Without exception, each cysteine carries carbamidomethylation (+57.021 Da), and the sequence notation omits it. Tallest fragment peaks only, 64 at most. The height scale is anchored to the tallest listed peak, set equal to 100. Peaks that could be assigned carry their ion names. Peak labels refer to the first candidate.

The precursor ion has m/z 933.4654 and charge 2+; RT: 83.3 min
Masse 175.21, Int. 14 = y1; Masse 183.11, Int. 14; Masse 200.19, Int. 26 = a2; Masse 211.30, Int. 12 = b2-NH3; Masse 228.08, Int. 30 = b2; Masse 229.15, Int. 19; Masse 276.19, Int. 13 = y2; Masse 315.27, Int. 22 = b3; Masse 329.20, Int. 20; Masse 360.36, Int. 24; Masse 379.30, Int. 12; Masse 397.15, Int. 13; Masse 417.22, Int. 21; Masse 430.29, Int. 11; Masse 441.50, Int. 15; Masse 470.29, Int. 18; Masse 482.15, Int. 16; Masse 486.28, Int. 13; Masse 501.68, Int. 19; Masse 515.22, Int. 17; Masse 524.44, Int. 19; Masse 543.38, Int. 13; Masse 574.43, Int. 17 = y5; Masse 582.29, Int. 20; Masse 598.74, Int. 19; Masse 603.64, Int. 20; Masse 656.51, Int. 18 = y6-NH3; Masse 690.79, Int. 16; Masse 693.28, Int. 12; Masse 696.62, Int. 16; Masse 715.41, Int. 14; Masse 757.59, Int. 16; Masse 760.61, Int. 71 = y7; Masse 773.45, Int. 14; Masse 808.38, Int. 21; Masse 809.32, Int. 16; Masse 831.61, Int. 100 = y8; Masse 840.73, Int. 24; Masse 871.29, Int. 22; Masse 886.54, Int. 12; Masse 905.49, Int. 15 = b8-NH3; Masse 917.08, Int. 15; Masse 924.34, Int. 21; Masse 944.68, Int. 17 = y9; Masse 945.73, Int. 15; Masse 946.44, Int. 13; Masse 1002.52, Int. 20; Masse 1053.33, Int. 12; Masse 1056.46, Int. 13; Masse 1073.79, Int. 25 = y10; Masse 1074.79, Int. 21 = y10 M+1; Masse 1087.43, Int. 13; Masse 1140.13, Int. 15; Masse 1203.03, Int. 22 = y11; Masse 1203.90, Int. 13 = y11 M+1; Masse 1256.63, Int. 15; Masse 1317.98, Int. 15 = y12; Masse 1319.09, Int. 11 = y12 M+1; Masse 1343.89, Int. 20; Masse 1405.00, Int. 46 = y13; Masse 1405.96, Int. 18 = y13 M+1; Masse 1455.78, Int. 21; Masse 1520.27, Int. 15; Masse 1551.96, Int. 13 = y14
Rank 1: LNSFSDEELASVQAVTR
Posterior probability: 0.99
Alternative assignments: none
PTMs: none
Monoisotopic mass: 1864.9167 Da
Precursor mass error: -0.2 ppm
Share of listed intensity explained: 43%
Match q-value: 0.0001
Organism: Deinococcus radiodurans
Neutral mass: 1864.916 Da
Order not fixed by the main ion series: L1-N2, S11-V12, Q13-V15

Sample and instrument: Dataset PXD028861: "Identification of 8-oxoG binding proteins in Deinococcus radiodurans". The sample was taken from Deinococcus radiodurans R1 = ATCC 13939 = DSM 20539. The sample: strain: R1 (ATCC 13939); material: whole-cell lysate; genotype: wild type; treatment: 8-oxoG-modified RNA bait; medium: TGY; time: harvested at OD600 0.8; extract: RNA affinity pull-down eluate. The proteins were cleaved with trypsin. How were the ions fragmented? By HCD. The fragment scans are low resolution (about ±0.5 m/z).